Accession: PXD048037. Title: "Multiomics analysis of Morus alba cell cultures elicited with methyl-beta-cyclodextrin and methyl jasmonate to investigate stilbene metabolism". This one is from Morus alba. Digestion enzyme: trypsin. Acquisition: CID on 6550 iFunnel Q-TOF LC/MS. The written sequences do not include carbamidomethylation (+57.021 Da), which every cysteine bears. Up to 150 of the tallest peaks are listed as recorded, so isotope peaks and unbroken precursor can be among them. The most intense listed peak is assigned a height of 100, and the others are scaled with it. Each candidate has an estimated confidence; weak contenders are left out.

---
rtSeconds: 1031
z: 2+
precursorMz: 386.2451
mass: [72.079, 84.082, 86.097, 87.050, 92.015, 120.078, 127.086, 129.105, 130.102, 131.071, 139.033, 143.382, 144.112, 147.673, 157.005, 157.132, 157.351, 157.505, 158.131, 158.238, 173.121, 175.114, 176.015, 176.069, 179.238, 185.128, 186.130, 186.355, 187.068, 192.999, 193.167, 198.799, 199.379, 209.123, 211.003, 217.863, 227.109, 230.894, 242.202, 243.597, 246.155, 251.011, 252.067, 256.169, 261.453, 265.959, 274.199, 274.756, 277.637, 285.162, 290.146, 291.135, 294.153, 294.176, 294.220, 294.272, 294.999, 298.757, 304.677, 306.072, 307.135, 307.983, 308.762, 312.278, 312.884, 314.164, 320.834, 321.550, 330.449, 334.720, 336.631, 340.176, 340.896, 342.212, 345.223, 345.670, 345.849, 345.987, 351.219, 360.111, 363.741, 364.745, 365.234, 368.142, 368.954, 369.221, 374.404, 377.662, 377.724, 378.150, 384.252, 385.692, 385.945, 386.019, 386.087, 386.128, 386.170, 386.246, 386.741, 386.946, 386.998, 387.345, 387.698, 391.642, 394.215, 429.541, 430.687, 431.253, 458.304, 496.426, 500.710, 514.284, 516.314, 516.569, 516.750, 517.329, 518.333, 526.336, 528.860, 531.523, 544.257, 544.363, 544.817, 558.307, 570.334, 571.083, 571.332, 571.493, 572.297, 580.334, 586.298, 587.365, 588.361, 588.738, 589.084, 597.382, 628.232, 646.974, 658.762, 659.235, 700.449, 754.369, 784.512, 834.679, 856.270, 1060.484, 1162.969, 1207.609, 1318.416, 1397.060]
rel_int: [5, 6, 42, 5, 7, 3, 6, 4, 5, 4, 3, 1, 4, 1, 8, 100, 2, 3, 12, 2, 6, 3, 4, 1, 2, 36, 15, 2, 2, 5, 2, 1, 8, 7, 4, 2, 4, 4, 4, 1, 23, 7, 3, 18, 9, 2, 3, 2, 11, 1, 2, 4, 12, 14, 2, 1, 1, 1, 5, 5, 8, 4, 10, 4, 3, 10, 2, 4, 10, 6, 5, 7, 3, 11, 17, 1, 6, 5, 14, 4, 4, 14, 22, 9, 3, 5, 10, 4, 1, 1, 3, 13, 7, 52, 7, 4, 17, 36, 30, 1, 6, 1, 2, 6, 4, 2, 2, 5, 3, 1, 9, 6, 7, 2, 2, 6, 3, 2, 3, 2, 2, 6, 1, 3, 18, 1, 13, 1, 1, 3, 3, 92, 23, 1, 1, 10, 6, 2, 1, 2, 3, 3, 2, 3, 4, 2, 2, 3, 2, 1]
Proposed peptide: AIAK[Carbamyl]VAR 90%
Modified residues: carbamylation on K4
Monoisotopic mass: 770.4763 Da
Precursor mass error: -0.8 ppm
Bond coverage: 6 of 6
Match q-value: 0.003
Measured neutral mass: 770.476 Da
Order taken from the database: none
Ion assignments: 72.08 immonium V, 86.10 immonium L/I, 157.13 a2, 185.13 b2, 246.16 y2, 256.17 b3, 342.21 y6-NH3^2, 345.22 y3, 386.25 precursor^2, 526.34 b5, 570.33 y5-NH3, 580.33 b6-NH3, 587.37 y5, 597.38 b6, 700.45 y6